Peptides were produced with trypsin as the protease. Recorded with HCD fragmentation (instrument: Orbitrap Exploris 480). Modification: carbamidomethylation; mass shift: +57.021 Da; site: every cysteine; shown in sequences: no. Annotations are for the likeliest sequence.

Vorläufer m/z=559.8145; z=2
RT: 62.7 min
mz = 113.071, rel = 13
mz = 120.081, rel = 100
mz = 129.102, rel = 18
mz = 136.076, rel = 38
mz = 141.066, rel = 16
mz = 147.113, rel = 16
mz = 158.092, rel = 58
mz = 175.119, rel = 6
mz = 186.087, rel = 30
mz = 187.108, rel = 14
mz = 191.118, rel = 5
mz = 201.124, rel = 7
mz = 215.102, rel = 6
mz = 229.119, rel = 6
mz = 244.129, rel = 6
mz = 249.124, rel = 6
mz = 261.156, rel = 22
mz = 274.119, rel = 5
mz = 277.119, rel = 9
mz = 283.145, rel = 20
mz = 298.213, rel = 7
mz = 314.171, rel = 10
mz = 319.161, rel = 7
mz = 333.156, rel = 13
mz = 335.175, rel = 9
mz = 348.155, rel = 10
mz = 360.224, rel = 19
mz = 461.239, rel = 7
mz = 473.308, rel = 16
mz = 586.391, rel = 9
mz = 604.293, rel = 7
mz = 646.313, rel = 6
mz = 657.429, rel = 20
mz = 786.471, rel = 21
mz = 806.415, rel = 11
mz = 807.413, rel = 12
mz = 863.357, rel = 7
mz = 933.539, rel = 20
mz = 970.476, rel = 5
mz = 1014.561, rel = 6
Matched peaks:
147.113: y1 +K
261.156: y2 +N
360.224: y3 +V
473.308: y4 +L
586.391: y5 +L
657.429: y6 +A
786.471: y7 +E
933.539: y8 +F
186.087: b2 +NA
333.156: b3 +F
646.313: b6 +EAL
129.102: y1-18
244.129: y2-17
158.092: a2
249.124: internal FE-28
277.119: internal FE
298.213: internal ALL
314.171: internal EAL
348.155: internal AFE
461.239: internal FEAL
120.081: F immonium
Candidate peptides: {"NAFEALLVNK": "99%"}
Cleavages seen: 8 of 9